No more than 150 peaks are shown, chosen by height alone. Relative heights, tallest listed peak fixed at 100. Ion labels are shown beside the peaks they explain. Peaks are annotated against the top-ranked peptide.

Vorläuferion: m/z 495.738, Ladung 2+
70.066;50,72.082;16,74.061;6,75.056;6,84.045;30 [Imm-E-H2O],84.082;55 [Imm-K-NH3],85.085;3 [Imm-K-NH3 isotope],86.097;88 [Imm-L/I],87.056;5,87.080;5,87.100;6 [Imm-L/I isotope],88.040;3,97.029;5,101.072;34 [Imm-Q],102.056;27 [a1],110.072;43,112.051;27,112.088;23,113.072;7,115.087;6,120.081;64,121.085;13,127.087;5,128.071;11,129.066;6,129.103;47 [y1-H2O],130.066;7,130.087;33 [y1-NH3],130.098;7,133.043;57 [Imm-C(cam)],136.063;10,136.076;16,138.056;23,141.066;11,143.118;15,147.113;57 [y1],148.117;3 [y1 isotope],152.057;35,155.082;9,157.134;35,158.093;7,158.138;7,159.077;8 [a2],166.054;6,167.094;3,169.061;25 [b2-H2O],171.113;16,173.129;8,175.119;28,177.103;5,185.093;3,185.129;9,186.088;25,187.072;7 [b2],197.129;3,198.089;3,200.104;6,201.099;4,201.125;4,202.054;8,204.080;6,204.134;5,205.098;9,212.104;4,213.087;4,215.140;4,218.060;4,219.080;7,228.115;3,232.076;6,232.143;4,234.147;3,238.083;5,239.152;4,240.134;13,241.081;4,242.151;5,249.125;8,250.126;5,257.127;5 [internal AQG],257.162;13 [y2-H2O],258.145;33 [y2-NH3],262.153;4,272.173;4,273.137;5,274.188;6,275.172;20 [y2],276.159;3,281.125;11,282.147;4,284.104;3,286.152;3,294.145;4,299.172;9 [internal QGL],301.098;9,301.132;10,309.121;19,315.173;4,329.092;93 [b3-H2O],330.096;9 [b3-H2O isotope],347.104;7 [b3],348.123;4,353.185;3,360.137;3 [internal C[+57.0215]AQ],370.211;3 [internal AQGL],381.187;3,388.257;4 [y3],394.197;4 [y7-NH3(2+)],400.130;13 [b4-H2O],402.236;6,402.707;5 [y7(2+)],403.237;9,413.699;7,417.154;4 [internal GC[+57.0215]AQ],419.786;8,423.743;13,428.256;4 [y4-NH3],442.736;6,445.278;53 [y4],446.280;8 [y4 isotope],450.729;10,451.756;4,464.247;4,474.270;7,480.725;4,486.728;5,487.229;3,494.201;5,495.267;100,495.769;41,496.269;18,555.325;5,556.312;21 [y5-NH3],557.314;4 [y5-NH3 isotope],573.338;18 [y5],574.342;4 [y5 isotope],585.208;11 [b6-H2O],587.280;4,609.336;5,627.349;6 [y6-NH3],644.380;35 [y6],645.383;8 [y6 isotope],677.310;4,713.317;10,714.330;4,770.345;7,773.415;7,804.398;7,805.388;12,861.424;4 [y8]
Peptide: EGC[+57.0215]AQGLQK
Match probability: 0.99
Modified residues: carbamidomethylation on C3 | Formula: C39H67N13O15S | Calculated mass: 989.4600 Da | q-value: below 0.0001 | Protein match: Leukocyte antigen CD37 (CD37, P11049) | Residues: 228-236 | Species: Homo sapiens | Measured neutral mass: 989.461 Da | Order taken from the database: none

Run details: Organism: Homo sapiens. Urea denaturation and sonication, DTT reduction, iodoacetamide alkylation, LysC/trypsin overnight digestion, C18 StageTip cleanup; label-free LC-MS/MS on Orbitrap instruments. The sample: time: 3 h; method: label-free. Proteins were subjected to digestion with trypsin. Precursor fragmentation: HCD.